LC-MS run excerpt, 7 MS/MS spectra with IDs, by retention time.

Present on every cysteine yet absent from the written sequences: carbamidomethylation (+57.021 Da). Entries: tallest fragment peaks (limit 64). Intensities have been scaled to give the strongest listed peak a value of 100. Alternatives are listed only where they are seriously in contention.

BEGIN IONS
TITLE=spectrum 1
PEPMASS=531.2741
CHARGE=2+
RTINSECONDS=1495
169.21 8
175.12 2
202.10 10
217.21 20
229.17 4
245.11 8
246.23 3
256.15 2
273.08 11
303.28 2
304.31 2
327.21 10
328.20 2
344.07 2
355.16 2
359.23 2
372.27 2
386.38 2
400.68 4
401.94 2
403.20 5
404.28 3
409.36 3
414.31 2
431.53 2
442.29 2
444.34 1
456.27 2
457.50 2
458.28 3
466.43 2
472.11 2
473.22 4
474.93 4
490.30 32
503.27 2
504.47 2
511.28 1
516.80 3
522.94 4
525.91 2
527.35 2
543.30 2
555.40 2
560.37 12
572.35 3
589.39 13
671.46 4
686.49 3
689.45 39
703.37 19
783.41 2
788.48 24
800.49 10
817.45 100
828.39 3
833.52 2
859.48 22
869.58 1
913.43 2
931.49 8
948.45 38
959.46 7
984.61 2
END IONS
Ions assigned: 175.12 y1 | 217.21 a2 | 245.11 b2 | 403.20 y3 | 409.36 y7++ | 474.93 y8++ | 490.30 y4 | 555.40 b5-NH3 | 589.39 y5 | 703.37 y6 | 800.49 y7-NH3 | 817.45 y7 | 859.48 a8 | 931.49 y8-NH3 | 948.45 y8
Leading candidate: IMNNVSVER 99%
Modified residues: none; Chemical formula: C43H76N14O15S; Precursor error: +0.1 ppm; Intensity explained: 57%

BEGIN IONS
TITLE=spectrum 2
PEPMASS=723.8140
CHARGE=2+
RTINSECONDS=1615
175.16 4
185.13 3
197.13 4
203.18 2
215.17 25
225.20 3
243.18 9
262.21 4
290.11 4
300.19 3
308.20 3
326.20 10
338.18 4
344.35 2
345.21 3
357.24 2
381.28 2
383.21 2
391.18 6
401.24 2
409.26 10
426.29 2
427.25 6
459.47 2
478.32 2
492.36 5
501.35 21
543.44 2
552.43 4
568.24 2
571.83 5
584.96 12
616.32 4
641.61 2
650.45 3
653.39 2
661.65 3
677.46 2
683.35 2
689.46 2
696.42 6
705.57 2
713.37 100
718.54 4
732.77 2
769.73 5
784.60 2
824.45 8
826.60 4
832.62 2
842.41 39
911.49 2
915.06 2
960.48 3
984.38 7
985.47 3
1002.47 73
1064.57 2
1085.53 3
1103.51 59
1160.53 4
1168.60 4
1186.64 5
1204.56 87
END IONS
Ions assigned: 175.16 y1 | 215.17 a2 | 225.20 b2-H2O | 243.18 b2 | 326.20 b3-H2O | 338.18 y2 | 344.35 b3 | 357.24 y5++ | 427.25 b4-H2O | 501.35 y3 | 552.43 y8++ | 616.32 y4 | 696.42 y5-NH3 | 713.37 y5 | 824.45 y6-H2O | 842.41 y6 | 984.38 y7-H2O | 1002.47 y7 | 1085.53 y8-H2O | 1103.51 y8 | 1204.56 y9
Leading candidate: EITTCEPDYYR 99%
Modified residues: only the fixed ones; Chemical formula: C62H91N15O23S; Precursor error: +0.1 ppm; Intensity explained: 77%

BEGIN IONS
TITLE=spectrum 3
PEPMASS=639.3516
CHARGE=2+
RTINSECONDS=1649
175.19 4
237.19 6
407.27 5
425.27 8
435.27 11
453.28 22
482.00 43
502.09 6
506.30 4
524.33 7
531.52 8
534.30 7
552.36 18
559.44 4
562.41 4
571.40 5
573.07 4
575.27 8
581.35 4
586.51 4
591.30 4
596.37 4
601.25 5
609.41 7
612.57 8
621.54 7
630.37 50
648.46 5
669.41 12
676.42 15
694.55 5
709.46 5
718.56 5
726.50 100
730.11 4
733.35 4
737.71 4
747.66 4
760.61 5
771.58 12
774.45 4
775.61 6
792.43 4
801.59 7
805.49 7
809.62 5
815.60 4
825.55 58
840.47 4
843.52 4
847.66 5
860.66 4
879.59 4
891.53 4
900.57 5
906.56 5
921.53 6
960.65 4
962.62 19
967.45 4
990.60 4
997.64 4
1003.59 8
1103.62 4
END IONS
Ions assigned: 175.19 y1 | 425.27 a4 | 435.27 b4-H2O | 453.28 b4 | 482.00 y9++ | 524.33 a5 | 534.30 b5-H2O | 552.36 b5 | 581.35 a6 | 591.30 b6-H2O | 609.41 b6 | 612.57 y5 | 630.37 precursor-H2O++ | 648.46 b7-H2O | 669.41 y6 | 709.46 y7-NH3 | 726.50 y7 | 825.55 y8 | 962.62 y9 | 990.60 b10 | 1103.62 b11
Leading candidate: ESVHVGGPNLIR 99%
Modified residues: none; Chemical formula: C55H92N18O17; Precursor error: -0.1 ppm; Intensity explained: 64%

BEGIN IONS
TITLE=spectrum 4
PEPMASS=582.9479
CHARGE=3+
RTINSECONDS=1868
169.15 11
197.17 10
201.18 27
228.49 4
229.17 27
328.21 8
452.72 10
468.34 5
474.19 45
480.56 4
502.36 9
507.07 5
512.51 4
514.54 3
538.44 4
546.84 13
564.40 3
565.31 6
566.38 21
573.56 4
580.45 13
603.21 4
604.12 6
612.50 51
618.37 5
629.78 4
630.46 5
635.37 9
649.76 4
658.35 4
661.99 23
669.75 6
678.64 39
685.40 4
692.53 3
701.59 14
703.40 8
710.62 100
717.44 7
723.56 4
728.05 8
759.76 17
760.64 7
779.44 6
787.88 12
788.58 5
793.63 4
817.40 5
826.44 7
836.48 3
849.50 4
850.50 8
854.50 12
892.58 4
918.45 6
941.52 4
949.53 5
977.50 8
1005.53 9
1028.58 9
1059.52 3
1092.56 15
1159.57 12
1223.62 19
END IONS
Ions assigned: 201.18 a2 | 229.17 b2 | 328.21 b3 | 474.19 y12+++ | 546.84 y9++ | 566.38 y4 | 612.50 y10++ | 661.99 y11++ | 685.40 y5-H2O | 701.59 y12-H2O++ | 703.40 y5 | 710.62 y12++ | 759.76 y13++ | 817.40 y6 | 918.45 y7 | 1005.53 y8 | 1092.56 y9 | 1223.62 y10
Leading candidate: DIVPVMSSTNHPFM[Oxidation]R 99%
Modified residues: oxidation on M14; Chemical formula: C75H119N21O23S2; Precursor error: -0.6 ppm; Intensity explained: 57%

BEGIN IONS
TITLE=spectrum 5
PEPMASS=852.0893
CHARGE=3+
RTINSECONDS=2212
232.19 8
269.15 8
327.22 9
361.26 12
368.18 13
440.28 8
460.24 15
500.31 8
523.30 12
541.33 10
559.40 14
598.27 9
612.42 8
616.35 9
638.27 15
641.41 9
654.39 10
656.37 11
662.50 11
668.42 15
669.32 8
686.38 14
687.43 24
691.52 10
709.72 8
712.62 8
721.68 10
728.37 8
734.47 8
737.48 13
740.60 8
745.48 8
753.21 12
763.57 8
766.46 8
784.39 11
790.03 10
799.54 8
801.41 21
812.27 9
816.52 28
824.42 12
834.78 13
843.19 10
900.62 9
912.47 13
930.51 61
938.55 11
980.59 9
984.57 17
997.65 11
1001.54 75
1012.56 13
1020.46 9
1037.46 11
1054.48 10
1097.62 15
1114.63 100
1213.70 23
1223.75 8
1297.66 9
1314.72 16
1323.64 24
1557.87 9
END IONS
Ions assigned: 232.19 y2 | 269.15 b3-H2O | 361.26 y3 | 368.18 b4-H2O | 460.24 y4 | 500.31 b5 | 541.33 y5-H2O | 559.40 y5 | 662.50 b12-H2O++ | 668.42 b6-H2O | 686.38 b6 | 687.43 y6 | 784.39 b7-NH3 | 799.54 y7-NH3 | 801.41 b7 | 816.52 y7 | 912.47 y8-H2O | 930.51 y8 | 980.59 b9-NH3 | 984.57 y9-NH3 | 997.65 b9 | 1001.54 y9 | 1097.62 b20++ or y10-NH3 | 1114.63 y10 | 1213.70 y11 | 1314.72 y12 | 1323.64 b12-H2O | 1557.87 y14
Leading candidate: NATVNWDPVDQTVLANEQVVEGR 99%
Modified residues: none; Chemical formula: C109H172N32O39; Precursor error: +0.0 ppm; Intensity explained: 63%

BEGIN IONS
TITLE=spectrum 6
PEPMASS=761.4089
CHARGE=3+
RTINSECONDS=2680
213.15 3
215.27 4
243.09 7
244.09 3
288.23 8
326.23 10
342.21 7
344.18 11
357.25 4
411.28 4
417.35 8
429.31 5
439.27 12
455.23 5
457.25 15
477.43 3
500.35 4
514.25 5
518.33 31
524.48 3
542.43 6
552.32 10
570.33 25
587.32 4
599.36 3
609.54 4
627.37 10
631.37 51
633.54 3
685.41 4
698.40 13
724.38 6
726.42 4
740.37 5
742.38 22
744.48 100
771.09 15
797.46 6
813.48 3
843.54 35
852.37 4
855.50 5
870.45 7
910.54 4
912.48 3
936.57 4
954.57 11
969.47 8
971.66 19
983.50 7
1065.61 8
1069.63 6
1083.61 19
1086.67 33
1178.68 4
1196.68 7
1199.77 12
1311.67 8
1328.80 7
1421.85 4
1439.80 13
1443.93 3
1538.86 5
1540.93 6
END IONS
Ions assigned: 215.27 a2 | 243.09 b2 | 288.23 y2 | 326.23 b3-H2O | 344.18 b3 | 417.35 y3 | 429.31 a4 | 439.27 b4-H2O | 457.25 b4 | 500.35 y4-H2O | 518.33 y4 | 552.32 b5-H2O | 570.33 b5 | 627.37 b6 | 631.37 y5 | 724.38 b7-H2O | 726.42 y6-H2O | 742.38 b7 | 744.48 y6 | 771.09 y13++ | 843.54 y7 | 936.57 b9-H2O | 954.57 b9 or y8-NH3 | 971.66 y8 | 1065.61 b10-H2O | 1069.63 y9-NH3 | 1083.61 b10 | 1086.67 y9 | 1178.68 b11-H2O | 1196.68 b11 | 1199.77 y10 | 1311.67 b12 | 1328.80 y11 | 1439.80 b13 | 1443.93 y12 | 1538.86 b14 | 1540.93 y13
Leading candidate: LETILGDPDELDQVIITELR 99%
Modified residues: none; Chemical formula: C100H168N24O36; Precursor error: -0.2 ppm; Intensity explained: 81%

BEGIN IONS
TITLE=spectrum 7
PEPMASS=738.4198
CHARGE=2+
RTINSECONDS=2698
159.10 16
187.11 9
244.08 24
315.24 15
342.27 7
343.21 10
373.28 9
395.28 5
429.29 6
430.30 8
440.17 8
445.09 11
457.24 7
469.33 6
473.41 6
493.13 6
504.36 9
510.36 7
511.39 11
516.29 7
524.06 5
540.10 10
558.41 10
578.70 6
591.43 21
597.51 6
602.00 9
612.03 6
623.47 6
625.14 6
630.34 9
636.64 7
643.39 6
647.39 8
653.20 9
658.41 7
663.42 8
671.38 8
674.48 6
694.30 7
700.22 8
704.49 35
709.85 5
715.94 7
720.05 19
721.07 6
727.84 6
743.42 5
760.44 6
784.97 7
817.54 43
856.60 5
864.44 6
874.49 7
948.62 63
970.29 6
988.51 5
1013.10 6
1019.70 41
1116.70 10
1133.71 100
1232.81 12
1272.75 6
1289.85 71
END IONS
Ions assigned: 159.10 a2 | 187.11 b2 | 244.08 b3 | 315.24 a4 | 343.21 b4 | 373.28 y3 | 429.29 a5 | 440.17 b5-NH3 | 457.24 b5 | 504.36 y4 | 511.39 b6-NH3 | 558.41 y10-H2O++ | 591.43 y5 | 704.49 y6 | 817.54 y7 | 948.62 y8 | 1019.70 y9 | 1116.70 y10-NH3 | 1133.71 y10 | 1232.81 y11 | 1272.75 y12-NH3 | 1289.85 y12
Leading candidate: SVGVNAMILSMLLK 99%
Modified residues: none; Chemical formula: C65H118N16O18S2; Precursor error: -0.1 ppm; Intensity explained: 64%

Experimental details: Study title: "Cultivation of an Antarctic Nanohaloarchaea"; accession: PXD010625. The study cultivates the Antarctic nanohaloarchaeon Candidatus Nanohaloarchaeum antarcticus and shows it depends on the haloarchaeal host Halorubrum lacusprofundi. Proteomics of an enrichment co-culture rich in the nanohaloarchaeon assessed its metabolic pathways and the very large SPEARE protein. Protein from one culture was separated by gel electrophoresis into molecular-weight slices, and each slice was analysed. Experimental condition: run type: fraction series; organism: Candidatus Nanohaloarchaeum antarcticus with Halorubrum lacusprofundi (enrichment co-culture); material: cells (whole cell protein extract); extract: SDS-PAGE gel slice, in-gel trypsin digest; fraction: gel slice 95-175 kDa. The sample was digested using trypsin. Instrument used: Orbitrap Fusion Lumos. Fragment m/z values are accurate only to about 0.5.